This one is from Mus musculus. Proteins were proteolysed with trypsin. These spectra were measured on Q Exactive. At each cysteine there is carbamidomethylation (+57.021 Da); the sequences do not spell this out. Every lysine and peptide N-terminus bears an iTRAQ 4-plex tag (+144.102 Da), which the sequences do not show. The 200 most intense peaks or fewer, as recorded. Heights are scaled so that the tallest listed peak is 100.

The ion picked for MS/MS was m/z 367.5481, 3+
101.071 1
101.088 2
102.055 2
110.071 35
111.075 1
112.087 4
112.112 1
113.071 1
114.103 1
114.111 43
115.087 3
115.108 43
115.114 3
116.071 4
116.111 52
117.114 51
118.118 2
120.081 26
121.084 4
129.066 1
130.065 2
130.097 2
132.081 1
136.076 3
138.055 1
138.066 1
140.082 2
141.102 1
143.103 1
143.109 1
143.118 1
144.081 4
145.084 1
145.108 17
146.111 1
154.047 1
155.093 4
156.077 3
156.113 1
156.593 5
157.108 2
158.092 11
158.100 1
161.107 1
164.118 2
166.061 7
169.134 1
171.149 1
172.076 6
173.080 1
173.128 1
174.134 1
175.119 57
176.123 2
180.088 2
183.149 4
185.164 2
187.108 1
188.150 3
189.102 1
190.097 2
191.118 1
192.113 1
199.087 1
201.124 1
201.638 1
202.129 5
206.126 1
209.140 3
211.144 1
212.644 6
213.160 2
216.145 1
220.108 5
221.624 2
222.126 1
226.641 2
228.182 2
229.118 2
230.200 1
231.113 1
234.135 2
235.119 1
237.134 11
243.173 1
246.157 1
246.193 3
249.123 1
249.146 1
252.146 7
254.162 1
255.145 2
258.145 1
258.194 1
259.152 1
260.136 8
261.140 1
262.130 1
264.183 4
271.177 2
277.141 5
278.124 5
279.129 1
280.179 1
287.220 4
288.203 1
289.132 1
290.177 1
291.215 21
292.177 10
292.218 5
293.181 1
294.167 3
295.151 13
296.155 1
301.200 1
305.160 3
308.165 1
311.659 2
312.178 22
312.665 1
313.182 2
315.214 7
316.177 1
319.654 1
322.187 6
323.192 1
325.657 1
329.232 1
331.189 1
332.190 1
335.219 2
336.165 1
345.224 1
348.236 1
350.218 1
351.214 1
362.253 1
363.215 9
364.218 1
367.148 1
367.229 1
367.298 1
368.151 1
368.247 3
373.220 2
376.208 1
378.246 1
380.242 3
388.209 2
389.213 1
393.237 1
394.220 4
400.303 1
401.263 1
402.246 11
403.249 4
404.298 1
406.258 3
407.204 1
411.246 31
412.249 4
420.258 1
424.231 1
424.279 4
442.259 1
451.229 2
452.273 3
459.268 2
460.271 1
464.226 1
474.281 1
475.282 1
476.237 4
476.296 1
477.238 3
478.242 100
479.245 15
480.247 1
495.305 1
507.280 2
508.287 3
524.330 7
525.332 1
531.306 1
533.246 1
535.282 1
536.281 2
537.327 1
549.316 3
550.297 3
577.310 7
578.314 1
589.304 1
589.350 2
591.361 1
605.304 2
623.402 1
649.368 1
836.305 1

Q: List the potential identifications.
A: FADVIVHR, 0.99

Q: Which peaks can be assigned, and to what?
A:
y1 175.119
y2 312.178
y2++ 156.593
y3 411.246
y3++ 206.126
y4 524.330
y5 623.402
b1 292.177
b2 363.215
b3 478.242
b4 577.310
y1-H2O 157.108
y1-NH3 158.092
y2-H2O 294.167
y2-NH3 295.151
y3-H2O 393.237
y3-NH3 394.220
a1 264.183
a2 335.219
a4 549.316
internal-VI-CO 185.164
internal-VH-CO 209.140
internal-VI 213.160
internal-VH 237.134
internal-IVH 350.218
H immonium 110.071
R-NH3 immonium 112.087
F immonium 120.081
whole tag 145.108
reporter 114.103
reporter 114.111
reporter 115.108
reporter 115.114
reporter 116.111
reporter 117.114
H immonium 13C 111.075
reporter 13C 118.118
F immonium 13C 121.084
whole tag 13C 146.111
y1 13C 176.123
b1 13C 293.181
y2-NH3 13C 296.155
y2 13C 313.182
b2 13C 364.218
y3 13C 412.249
b3 13C 479.245
b3 13C2 480.247
y4 13C 525.332
b4 13C 578.314